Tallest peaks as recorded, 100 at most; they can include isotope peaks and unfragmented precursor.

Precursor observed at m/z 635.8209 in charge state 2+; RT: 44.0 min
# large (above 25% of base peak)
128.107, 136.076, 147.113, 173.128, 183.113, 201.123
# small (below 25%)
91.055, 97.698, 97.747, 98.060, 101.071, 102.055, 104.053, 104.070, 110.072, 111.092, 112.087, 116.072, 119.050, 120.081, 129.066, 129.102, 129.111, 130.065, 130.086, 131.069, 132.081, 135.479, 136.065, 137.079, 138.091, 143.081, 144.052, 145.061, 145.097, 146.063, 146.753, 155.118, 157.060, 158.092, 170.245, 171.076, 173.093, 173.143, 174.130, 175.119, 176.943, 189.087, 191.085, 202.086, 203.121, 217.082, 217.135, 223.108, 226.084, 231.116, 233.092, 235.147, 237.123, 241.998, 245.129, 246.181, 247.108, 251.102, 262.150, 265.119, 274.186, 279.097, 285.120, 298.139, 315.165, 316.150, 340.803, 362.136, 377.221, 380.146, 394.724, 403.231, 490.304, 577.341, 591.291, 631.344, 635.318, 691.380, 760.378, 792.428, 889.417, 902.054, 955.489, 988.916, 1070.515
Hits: {"VTDYTNSIMVK": 0.99}
Elemental formula: C55H91N13O19S | Theoretical neutral mass: 1269.6275 Da | Explained intensity: 54% | Protein match: DNA polymerase III PolC-type (polC, A0A0B6ASF2) | Position in protein: 263-273 | Organism: Priestia megaterium | Observed mass: 1269.627 Da
Peak identities: 104.05 imm(M), 129.10 y_1-H2O, 130.09 y_1-NH3, 136.08 imm(Y), 137.08 imm(Y) isotope, 147.11 y_1, 173.13 a_2, 174.13 a_2 isotope, 183.11 b_2-H2O, 189.09 int TD-CO, 201.12 b_2, 203.12 int MV-CO, 217.08 int TD, 231.12 int MV, 237.12 int YT-CO, 246.18 y_2, 247.11 int YT-H2O, 251.10 int DY-CO, 265.12 int YT, 279.10 int DY, 298.14 b_3-H2O, 315.17 int NSI, 316.15 b_3, 362.14 int TDY-H2O, 377.22 y_3, 380.15 int TDY, 490.30 y_4, 577.34 y_5, 691.38 y_6, 792.43 y_7, 955.49 y_8, 1070.52 y_9

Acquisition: This sample is of Priestia megaterium NBRC 15308 = ATCC 14581 origin. Recorded for this sample: strain: NBRC 15308 (ATCC 14581). The proteins had been digested by trypsin. The data come from Q Exactive.